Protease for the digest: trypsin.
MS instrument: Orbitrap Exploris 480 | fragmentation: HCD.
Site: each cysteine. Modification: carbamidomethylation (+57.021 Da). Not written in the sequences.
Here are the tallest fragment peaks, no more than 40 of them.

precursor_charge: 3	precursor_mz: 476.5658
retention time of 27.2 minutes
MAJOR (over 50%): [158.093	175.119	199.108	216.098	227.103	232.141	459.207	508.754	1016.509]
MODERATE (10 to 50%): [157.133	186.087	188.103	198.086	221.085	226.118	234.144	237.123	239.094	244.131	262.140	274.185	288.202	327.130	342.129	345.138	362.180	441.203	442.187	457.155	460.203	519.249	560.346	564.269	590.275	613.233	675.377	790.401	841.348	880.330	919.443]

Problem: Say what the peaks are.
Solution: a2+ (158.093) | b2+ (186.087) | int PED (342.129) | int PEDD (457.155) | y9++ (508.754) | y5+ (560.346) | y10-H2O++ (564.269) | y6+ (675.377) | y7+ (790.401) | y8+ (919.443) | y9+ (1016.509)

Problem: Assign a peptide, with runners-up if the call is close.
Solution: NAPEPEDDSAVRK
Est. probability: 0.99
Also possible: none

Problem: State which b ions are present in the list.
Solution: b2.

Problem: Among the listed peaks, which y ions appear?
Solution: y5, y6, y7, y8 and y9.

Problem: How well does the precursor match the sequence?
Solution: The error is +4.7 ppm relative to the theoretical m/z of 476.5636.